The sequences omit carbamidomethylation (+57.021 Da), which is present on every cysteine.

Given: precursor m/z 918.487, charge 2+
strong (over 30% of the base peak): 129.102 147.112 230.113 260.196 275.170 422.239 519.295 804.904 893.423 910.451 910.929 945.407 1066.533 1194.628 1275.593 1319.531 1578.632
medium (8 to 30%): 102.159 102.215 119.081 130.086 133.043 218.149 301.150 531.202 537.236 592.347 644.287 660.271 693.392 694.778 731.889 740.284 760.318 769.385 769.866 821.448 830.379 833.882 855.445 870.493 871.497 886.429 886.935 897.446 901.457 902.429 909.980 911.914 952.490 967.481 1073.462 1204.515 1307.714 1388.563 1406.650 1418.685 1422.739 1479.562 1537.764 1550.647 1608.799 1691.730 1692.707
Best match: EIDGIIKNRQTYGAEK selected as M+1
Chance of being right: 0.80
Alternatives: n/a
Annotated peaks: 147.112 is y1; 952.490 is y8; 1066.533 is y9; 1194.628 is y10; 1307.714 is y11; 129.102 is y1-H2O; 130.086 is y1-NH3
Likely interfering peptide: NMLRDEADQMDCVLK/2 at m/z 919.41, with 260.196 is y2; 519.295 is y4; 893.423 is y7; 1204.515 is b10; 1691.730 is b14

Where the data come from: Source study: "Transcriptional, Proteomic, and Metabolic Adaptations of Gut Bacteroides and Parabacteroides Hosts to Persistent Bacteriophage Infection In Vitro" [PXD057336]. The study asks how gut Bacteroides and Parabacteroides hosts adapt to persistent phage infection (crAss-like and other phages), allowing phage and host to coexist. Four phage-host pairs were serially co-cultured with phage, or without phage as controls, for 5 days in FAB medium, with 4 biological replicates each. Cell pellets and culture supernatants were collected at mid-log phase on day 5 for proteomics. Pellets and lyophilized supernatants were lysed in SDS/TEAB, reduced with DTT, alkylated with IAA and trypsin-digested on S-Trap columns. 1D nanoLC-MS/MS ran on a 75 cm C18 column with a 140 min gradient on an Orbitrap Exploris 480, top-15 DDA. The protein sample was treated with trypsin for digestion. Note that the data were acquired on Orbitrap Exploris 480 with HCD fragmentation.